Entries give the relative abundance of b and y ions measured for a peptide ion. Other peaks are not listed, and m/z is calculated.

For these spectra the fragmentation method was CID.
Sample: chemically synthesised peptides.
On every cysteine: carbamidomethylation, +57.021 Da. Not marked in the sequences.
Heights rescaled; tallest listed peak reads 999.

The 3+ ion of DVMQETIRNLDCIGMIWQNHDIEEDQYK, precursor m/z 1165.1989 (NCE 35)
[438.23,100] <y3>, [462.72,20] <y7^2>, [474.20,40] <b4>, [487.24,10] <b8^2>, [520.23,10] <y8^2>,
[544.26,30] <b9^2>, [553.26,230] <y4>, [588.76,40] <y9^2>, [600.81,30] <b10^2>, [603.24,60] <b5>,
[645.78,90] <y10^2>, [658.32,20] <b11^2>, [682.30,220] <y5>, [704.29,40] <b6>, [709.81,70] <y11^2>,
[738.33,140] <b12^2>, [794.88,270] <b13^2>, [802.85,400] <y12^2>, [811.35,340] <y6>, [817.38,40] <b7>,
[823.39,310] <b14^2>, [859.39,340] <y13^2>, [888.91,90] <b15^2>, [924.43,460] <y7>, [924.91,250] <y14^2>,
[945.45,70] <b16^2>, [953.43,370] <y15^2>, [973.48,170] <b8>, [1009.97,120] <y16^2>, [1038.49,130] <b17^2>,
[1039.46,430] <y8>, [1087.52,210] <b9>, [1089.98,999] <y17^2>, [1102.52,210] <b18^2>, [1147.50,300] <y18^2>,
[1176.52,170] <y9>, [1200.60,170] <b10>, [1204.04,40] <y19^2>, [1228.07,260] <b20^2>, [1261.06,140] <y20^2>,
[1285.58,430] <b21^2>, [1290.56,519] <y10>, [1315.63,889] <b11>, [1339.11,30] <y21^2>, [1342.12,310] <b22^2>,
[1395.65,50] <y22^2>, [1406.65,490] <b23^2>, [1418.62,220] <y11>, [1446.18,50] <y23^2>, [1471.17,260] <b24^2>,
[1475.66,80] <b12>, [1510.70,120] <y24^2>, [1528.68,729] <b25^2>, [1574.73,60] <y25^2>, [1588.75,390] <b13>,
[1592.71,420] <b26^2>, [1604.70,460] <y12>, [1645.77,160] <b14>, [1674.24,310] <b27^2>, [1717.78,100] <y13>,
[1776.81,140] <b15>, [1848.82,20] <y14>, [1889.89,340] <b16>, [1905.84,80] <y15>

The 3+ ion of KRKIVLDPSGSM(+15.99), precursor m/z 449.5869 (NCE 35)
[166.05,156] <y1>, [253.09,60] <y2>, [310.11,24] <y3>, [313.23,36] <b5^2>, [369.77,72] <b6^2>,
[427.28,541] <b7^2>, [475.81,84] <b8^2>, [494.19,120] <y5>, [519.33,132] <b9^2>, [547.84,710] <b10^2>,
[591.35,999] <b11^2>, [853.56,24] <b7>

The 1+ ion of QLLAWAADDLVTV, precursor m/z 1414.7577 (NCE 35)
[612.35,30] <b5>, [683.39,40] <b6>, [754.42,40] <b7>, [803.41,20] <y8>, [869.45,50] <b8>,
[984.48,130] <b9>, [989.49,50] <y9>, [1060.53,10] <y10>, [1097.56,370] <b10>, [1196.63,999] <b11>,
[1297.68,340] <b12>

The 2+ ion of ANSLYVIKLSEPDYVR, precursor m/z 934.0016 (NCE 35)
[437.25,220] <y3>, [445.26,80] <b8^2>, [489.75,10] <y8^2>, [549.27,40] <b5>, [552.28,20] <y4>,
[553.80,20] <y9^2>, [610.34,20] <y10^2>, [648.34,100] <b6>, [649.33,679] <y5>, [659.87,30] <y11^2>,
[715.88,60] <b13^2>, [741.40,110] <y12^2>, [761.42,110] <b7>, [778.37,300] <y6>, [797.41,10] <b14^2>,
[797.95,90] <y13^2>, [841.46,130] <y14^2>, [846.95,20] <b15^2>, [865.41,849] <y7>, [889.51,90] <b8>,
[898.48,50] <y15^2>, [978.49,999] <y8>, [1002.60,440] <b9>, [1089.63,200] <b10>, [1106.58,839] <y9>,
[1218.67,220] <b11>, [1219.67,699] <y10>, [1318.74,280] <y11>, [1430.75,150] <b13>, [1481.80,140] <y12>,
[1593.82,20] <b14>, [1594.88,10] <y13>, [1692.88,40] <b15>

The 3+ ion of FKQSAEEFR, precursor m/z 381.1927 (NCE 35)
[175.12,220] <y1>, [226.12,30] <y3^2>, [246.13,20] <b4^2>, [276.17,140] <b2>, [281.65,629] <b5^2>,
[290.64,100] <y4^2>, [322.19,460] <y2>, [326.16,70] <y5^2>, [346.17,529] <b6^2>, [369.67,460] <y6^2>,
[404.23,50] <b3>, [410.70,150] <b7^2>, [433.70,130] <y7^2>, [451.23,919] <y3>, [491.26,80] <b4>,
[497.75,280] <y8^2>, [562.30,440] <b5>, [580.27,999] <y4>, [651.31,20] <y5>, [691.34,50] <b6>

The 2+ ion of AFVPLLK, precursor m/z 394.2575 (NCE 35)
[147.11,20] <y1>, [219.11,400] <b2>, [285.20,30] <y5^2>, [318.18,170] <b3>, [358.74,30] <y6^2>,
[470.33,450] <y4>, [569.40,999] <y5>, [641.40,40] <b6>, [716.47,40] <y6>

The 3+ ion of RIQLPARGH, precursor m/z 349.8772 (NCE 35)
[156.08,70] <y1>, [199.63,120] <b3^2>, [213.10,10] <y2>, [256.17,10] <b4^2>, [269.15,889] <y5^2>,
[270.19,170] <b2>, [304.70,20] <b5^2>, [325.69,60] <y6^2>, [340.22,70] <b6^2>, [369.20,40] <y3>,
[398.25,999] <b3>, [418.27,40] <b7^2>, [440.24,200] <y4>, [446.26,100] <y8^2>, [511.34,400] <b4>,
[537.29,969] <y5>, [650.37,30] <y6>

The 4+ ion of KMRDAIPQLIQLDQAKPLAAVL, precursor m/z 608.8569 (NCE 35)
[358.20,20] <b6^2>, [583.84,20] <b10^2>, [711.48,30] <y7>, [734.75,180] <b20^3>, [761.92,20] <b13^2>,
[767.78,999] <b21^3>

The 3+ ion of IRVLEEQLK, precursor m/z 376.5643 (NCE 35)
[130.60,40] <y2^2>, [147.11,60] <y1>, [185.13,40] <b3^2>, [241.68,160] <b4^2>, [259.15,40] <y4^2>,
[260.20,120] <y2>, [270.19,90] <b2>, [306.20,460] <b5^2>, [323.67,60] <y5^2>, [369.26,200] <b3>,
[370.72,999] <b6^2>, [388.26,80] <y3>, [429.75,40] <y7^2>, [434.75,50] <b7^2>, [482.34,250] <b4>,
[491.29,20] <b8^2>, [507.80,110] <y8^2>, [517.30,529] <y4>, [611.39,70] <b5>, [646.34,330] <y5>,
[868.49,20] <b7>

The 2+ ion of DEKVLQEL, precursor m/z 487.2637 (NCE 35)
[245.08,294] <b2>, [261.14,353] <y2>, [357.20,132] <b6^2>, [365.23,44] <y6^2>, [373.17,250] <b3>,
[389.20,367] <y3>, [421.72,925] <b7^2>, [429.75,353] <y7^2>, [472.24,294] <b4>, [502.29,118] <y4>,
[585.32,543] <b5>, [601.36,235] <y5>, [713.38,764] <b6>, [729.45,573] <y6>, [842.43,999] <b7>,
[858.49,29] <y7>

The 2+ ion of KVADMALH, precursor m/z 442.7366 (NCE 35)
[156.08,579] <y1>, [228.17,80] <b2>, [269.16,100] <y2>, [299.21,30] <b3>, [340.20,70] <y3>,
[414.23,250] <b4>, [471.24,340] <y4>, [545.28,40] <b5>, [586.27,430] <y5>, [616.31,60] <b6>,
[657.30,999] <y6>, [729.40,669] <b7>, [756.37,769] <y7>

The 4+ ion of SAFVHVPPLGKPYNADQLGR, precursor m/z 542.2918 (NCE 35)
[159.08,10] <b2>, [232.14,20] <y2>, [345.22,40] <y3>, [369.70,50] <b7^2>, [418.23,30] <b8^2>,
[473.28,50] <y4>, [474.77,30] <b9^2>, [476.92,20] <y13^3>, [503.28,30] <b10^2>, [509.28,330] <y14^3>,
[517.26,10] <y9^2>, [526.95,40] <b15^3>, [565.29,50] <b16^3>, [588.31,60] <y5>, [607.98,50] <b17^3>,
[609.81,70] <y11^2>, [615.85,20] <b12^2>, [621.01,90] <y17^3>, [641.34,100] <b6>, [645.68,20] <b18^3>,
[659.35,20] <y6>, [664.68,60] <b19^3>, [666.36,40] <y12^2>, [670.03,999] <y18^3>, [693.71,30] <y19^3>,
[714.88,140] <y13^2>, [754.41,50] <b14^2>, [763.41,100] <y14^2>, [789.92,40] <b15^2>, [812.94,10] <y15^2>,
[847.44,30] <b16^2>, [911.47,30] <b17^2>